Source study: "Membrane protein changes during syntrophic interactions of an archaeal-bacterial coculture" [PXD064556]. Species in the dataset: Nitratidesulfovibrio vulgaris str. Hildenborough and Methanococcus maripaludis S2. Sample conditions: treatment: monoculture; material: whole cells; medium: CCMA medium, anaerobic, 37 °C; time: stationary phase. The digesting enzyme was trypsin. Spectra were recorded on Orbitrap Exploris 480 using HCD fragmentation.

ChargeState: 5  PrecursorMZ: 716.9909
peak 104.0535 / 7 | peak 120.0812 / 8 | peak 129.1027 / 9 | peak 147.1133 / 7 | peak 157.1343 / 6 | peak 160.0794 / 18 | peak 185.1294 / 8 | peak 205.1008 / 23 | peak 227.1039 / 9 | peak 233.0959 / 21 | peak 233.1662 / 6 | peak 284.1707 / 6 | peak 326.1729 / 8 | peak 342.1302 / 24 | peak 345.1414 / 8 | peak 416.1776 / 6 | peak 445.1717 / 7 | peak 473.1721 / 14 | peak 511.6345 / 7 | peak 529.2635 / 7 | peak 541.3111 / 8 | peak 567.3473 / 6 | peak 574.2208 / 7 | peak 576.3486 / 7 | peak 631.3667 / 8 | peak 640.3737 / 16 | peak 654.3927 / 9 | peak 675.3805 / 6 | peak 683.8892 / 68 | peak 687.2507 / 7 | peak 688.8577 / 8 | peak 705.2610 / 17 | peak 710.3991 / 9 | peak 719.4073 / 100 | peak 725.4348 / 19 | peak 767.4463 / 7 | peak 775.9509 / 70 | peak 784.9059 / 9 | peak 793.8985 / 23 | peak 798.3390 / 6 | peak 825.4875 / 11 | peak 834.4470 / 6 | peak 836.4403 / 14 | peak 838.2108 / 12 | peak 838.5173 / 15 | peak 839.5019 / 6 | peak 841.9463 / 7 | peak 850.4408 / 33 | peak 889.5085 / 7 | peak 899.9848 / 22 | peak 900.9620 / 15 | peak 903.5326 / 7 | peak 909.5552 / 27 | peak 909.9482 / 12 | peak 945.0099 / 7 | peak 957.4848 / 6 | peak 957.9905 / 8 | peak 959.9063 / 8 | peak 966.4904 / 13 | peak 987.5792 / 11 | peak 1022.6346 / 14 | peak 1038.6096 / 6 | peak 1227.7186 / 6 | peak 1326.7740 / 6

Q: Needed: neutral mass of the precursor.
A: 3579.918 Da, where the mass equals 5 times (m/z − 1.00728).

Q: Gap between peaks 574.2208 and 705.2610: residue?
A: The spacing of 131.0402 matches methionine (M), whose residue mass is 131.0405.

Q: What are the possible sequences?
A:
- MTPEDMPIDLILHTPGGLVLASEQIAIALKEHK 99%

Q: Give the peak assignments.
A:
104.0535: imm. M
129.1027: y1-H2O
147.1133: y1
157.1343: int. LA-CO
185.1294: int. LA
205.1008: a2
227.1039: int. PE
233.0959: b2
284.1707: y2
326.1729: int. PID
342.1302: int. PED
345.1414: int. SEQ
416.1776: int. ASEQ
473.1721: int. PEDM
541.3111: y4
567.3473: y10-NH3++
574.2208: b5
631.3667: y11-H2O++
640.3737: y11++
654.3927: y5
675.3805: y12-NH3++
683.8892: y12++
687.2507: b6-H2O
705.2610: b6
710.3991: y13-H2O++
719.4073: y13++
725.4348: y6
767.4463: y14-NH3++
775.9509: y14++
825.4875: y15++
838.5173: y7
889.5085: y25+++
909.5552: y8
909.9482: b17++
957.4848: b18-H2O++
957.9905: b18-H2O++ 13C
966.4904: b18++
987.5792: y19++
1022.6346: y9